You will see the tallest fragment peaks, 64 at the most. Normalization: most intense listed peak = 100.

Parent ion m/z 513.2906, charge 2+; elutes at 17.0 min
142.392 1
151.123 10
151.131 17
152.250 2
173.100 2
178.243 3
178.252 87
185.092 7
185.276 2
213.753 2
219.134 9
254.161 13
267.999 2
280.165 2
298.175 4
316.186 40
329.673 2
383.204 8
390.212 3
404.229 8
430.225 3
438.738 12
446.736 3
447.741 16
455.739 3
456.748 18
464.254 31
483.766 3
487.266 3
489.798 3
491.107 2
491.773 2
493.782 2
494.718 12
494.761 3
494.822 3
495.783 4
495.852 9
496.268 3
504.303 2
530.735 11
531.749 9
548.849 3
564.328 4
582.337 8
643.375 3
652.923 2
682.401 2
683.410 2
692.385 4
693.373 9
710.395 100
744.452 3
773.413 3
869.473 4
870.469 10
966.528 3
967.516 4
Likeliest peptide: RPEKAQPSL (firm)
PTMs: none
Elemental formula: C44H76N14O14
Theoretical neutral mass: 1024.5665 Da
Precursor mass error: +0.1 ppm
Backbone bonds with an ion: 7 of 8
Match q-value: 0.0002
Protein's organism: Homo sapiens
Residues whose order the peaks leave open: K4-A5
Peak labels:
142.392 1 ?
151.123 10 ?
151.131 17 ?
152.250 2 ?
173.100 2 ?
178.243 3 ?
178.252 87 ?
185.092 7 internal PS
185.276 2 ?
213.753 2 ?
219.134 9 y2
254.161 13 b2
267.999 2 ?
280.165 2 ?
298.175 4 y3-H2O
316.186 40 y3
329.673 2 ?
383.204 8 b3
390.212 3 ?
404.229 8 b7++
430.225 3 ?
438.738 12 b8-H2O++
446.736 3 ?
447.741 16 b8++
455.739 3 ?
456.748 18 ?
464.254 31 ?
483.766 3 ?
487.266 3 ?
489.798 3 ?
491.107 2 ?
491.773 2 ?
493.782 2 ?
494.718 12 ?
494.761 3 ?
494.822 3 ?
495.783 4 ?
495.852 9 ?
496.268 3 ?
504.303 2 ?
530.735 11 ?
531.749 9 ?
548.849 3 ?
564.328 4 b5-H2O
582.337 8 b5
643.375 3 y6
652.923 2 ?
682.401 2 a6
683.410 2 ?
692.385 4 b6-H2O
693.373 9 b6-NH3
710.395 100 b6
744.452 3 ?
773.413 3 ?
869.473 4 y8
870.469 10 ?
966.528 3 ?
967.516 4 ?

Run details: The sample was obtained from Homo sapiens. Sample details: strain: JY cell line. The peptides went into the measurement without being digested by a protease. Ions fragmented via CID.